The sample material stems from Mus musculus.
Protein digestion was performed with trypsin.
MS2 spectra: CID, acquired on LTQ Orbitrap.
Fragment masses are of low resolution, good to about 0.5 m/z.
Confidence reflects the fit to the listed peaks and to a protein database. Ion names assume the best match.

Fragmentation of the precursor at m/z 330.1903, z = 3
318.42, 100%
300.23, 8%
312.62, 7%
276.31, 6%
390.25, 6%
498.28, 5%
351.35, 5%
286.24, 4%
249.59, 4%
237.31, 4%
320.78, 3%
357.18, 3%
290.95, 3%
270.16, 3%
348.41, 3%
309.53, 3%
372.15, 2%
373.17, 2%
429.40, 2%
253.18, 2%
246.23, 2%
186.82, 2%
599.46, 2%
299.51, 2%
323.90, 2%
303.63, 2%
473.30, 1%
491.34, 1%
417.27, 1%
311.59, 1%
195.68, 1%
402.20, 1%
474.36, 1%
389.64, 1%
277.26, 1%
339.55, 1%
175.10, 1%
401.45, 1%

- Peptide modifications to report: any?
  The answer is no.

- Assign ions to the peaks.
  y2 +TR 276.31
y3 +N 390.25
b2 +LR 270.16
b4 +LD 498.28
b4^2 249.59
b5^2 +T 300.23
b6^2 +N 357.18
y3-H2O 372.15

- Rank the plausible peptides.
  LRLDTNTR
Reliability: 99%

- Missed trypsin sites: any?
  Yes, 1; the enzyme did not cut after R2.

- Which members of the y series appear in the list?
  y2 and y3.

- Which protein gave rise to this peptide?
  Metabotropic glutamate receptor 1 (Grm1, P97772), residues 357 to 364.